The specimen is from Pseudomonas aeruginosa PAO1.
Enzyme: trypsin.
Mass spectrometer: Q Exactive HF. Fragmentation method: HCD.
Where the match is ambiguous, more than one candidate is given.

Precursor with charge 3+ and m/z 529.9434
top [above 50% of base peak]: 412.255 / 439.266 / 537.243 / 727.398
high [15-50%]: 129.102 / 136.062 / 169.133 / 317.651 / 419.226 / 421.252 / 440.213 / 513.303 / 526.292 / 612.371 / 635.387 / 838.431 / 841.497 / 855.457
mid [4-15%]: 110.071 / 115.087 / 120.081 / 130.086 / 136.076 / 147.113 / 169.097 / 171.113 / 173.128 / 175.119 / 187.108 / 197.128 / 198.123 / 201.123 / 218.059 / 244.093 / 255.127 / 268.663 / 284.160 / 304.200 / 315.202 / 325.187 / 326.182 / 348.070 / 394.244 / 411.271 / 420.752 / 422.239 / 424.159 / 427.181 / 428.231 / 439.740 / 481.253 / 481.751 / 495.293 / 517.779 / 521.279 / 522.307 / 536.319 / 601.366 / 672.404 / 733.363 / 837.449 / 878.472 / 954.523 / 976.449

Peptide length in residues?
14 residues.

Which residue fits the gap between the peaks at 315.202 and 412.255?
For a gap of 97.053, the match is proline (P), with residue mass 97.053.

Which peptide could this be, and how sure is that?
{"S[+79.9663]KQIPVQDVTPPAK": "firm"}

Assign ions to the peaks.
* 147.113 = y1
* 315.202 = y3
* 412.255 = y4
* 513.303 = y5
* 612.371 = y6
* 727.398 = y7
* 855.457 = y8
* 428.231 = y8^2
* 954.523 = y9
* 526.292 = y10^2
* 424.159 = b3
* 537.243 = b4
* 317.651 = b5^2
* 733.363 = b6
* 976.449 = b8
* 129.102 = y1-H2O
* 130.086 = y1-NH3
* 201.123 = y2-NH3
* 394.244 = y4-H2O
* 495.293 = y5-H2O
* 837.449 = y8-H2O
* 838.431 = y8-NH3
* 419.226 = y8-H2O^2
* 517.779 = y10-NH3^2
* 198.123 = b2-H3PO4
* 326.182 = b3-H3PO4
* 439.266 = b4-H3PO4
* 536.319 = b5-H3PO4
* 268.663 = b5-H3PO4^2
* 635.387 = b6-H3PO4
* 878.472 = b8-H3PO4
* 439.740 = b8-H3PO4^2
* 169.097 = int. PA
* 169.133 = int. PV-CO
* 197.128 = int. PV
* 244.093 = int. QD
* 325.187 = int. PVQ
* 440.213 = int. PVQD

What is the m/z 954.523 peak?
Ion: y9. m/z: 954.523. Corresponds to the last 9 residues (VQDVTPPAK), charge 1+.

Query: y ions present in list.
y1, y3, y4, y5, y6, y7, y8, y9 and y10.

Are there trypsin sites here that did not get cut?
The count is 1, after K2.